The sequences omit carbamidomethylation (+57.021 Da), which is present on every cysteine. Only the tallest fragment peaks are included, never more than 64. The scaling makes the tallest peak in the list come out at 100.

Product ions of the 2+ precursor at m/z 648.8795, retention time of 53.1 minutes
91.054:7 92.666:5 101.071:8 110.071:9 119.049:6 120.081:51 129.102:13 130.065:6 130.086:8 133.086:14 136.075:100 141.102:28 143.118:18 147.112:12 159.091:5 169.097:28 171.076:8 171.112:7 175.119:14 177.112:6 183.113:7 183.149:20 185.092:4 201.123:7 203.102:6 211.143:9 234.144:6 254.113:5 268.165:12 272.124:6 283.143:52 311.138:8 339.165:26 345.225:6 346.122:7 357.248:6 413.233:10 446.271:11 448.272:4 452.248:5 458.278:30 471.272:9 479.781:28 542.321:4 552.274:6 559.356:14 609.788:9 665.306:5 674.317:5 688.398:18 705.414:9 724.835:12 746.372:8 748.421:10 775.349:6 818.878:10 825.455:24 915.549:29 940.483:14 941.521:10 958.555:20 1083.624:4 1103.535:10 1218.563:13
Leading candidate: GLPAPIEK[Carbamyl]TISK
Probability correct: 80%
Next best: n/a
Peak labels: y1 +K = 147.112, y2 +S = 234.144, y4 +TI = 448.272, y6 +EK[Carbamyl] = 748.421, y8 +PI = 958.555, y8^2 = 479.781, b2 +GL = 171.112, b3 +P = 268.165, y1-H2O = 129.102, y1-NH3 = 130.086, y8-NH3 = 941.521, y8-NH3^2 = 471.272, a2 = 143.118

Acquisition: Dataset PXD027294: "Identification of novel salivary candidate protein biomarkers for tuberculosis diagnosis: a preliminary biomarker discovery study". Sample organism: Homo sapiens. The sample: material: saliva. The protein sample was treated with trypsin for digestion. Fragment spectra were generated by HCD and measured on Q Exactive.